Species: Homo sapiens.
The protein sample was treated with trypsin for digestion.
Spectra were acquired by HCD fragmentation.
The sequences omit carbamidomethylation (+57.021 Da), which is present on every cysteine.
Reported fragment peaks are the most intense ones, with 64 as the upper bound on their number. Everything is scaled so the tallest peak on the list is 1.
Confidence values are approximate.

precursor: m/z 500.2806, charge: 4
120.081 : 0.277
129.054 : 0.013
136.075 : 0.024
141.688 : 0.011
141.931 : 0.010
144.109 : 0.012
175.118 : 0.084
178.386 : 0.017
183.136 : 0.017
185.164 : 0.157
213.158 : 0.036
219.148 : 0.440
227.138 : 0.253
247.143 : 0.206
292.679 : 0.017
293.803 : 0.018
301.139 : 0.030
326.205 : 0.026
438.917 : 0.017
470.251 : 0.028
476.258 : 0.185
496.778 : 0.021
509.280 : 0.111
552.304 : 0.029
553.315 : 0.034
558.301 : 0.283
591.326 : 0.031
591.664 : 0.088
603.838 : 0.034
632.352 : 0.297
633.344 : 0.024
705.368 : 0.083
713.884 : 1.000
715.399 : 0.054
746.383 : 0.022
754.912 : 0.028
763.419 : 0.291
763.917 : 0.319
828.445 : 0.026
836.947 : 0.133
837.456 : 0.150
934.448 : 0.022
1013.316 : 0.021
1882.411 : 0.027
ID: (+42.01)-ALVFVYGTLKRGQPNHR
ID confidence: almost certain
PTMs: acetylation on the N-terminus
Chemical formula: C91H144N28O23
Theoretical neutral mass: 1997.0959 Da
Organism: Homo sapiens
Fragment assignments: 120.081 F immonium; 136.075 Y immonium; 175.118 y1; 185.164 int(LV-CO); 213.158 int(LV); 219.148 int(VF-CO); 227.138 b2; 247.143 int(VF); 326.205 b3; 476.258 y12+++; 496.778 y8++; 509.280 y13+++; 553.315 y9++; 558.301 y14+++; 591.326 y15+++; 603.838 y10++; 632.352 y11++; 705.368 y12-NH3++; 713.884 y12++; 754.912 y13-NH3++; 763.419 y13++; 763.917 y13++ 13C; 828.445 y14-NH3++; 836.947 y14++; 837.456 y14++ 13C